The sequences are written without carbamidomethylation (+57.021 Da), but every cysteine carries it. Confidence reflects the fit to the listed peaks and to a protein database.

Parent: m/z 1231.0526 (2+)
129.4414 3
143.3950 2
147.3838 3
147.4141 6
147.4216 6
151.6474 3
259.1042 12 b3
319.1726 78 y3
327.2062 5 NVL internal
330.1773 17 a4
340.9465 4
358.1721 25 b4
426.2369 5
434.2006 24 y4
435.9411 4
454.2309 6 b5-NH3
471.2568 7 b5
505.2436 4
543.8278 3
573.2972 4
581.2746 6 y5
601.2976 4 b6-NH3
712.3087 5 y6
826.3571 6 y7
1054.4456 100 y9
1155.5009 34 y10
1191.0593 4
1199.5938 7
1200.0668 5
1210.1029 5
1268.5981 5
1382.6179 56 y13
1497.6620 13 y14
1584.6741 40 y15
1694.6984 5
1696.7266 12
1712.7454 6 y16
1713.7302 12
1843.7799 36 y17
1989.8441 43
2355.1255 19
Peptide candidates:
* GSNVLFMQSDGGLTPMNMFN[Deamidated]GSR (near certain, 99%)
Error: +1.4 ppm; Explained intensity: 74%; Backbone bonds with an ion: 15 of 22; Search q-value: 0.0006; Protein: 5-oxoprolinase (LOC113494140, A0A7E5VIG4); Position in protein: 268-290; Organism: Trichoplusia ni; Precursor neutral mass: 2460.091 Da; Residues whose order the peaks leave open: G1-N3, G11-L13, P15-M16, G21-R23

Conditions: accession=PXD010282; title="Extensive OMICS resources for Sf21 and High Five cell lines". Species listed for the study: Spodoptera frugiperda and Trichoplusia ni. Experimental condition: strain: High Five; material: cells; extract: tryptic peptides, high pH reversed-phase prefractionated; method: MaxQuant Andromeda peak list, HCD FTMS. Proteolytic enzyme: trypsin. These are deconvoluted peaks, so an ion of higher charge, the precursor included, can appear at its 1+ m/z.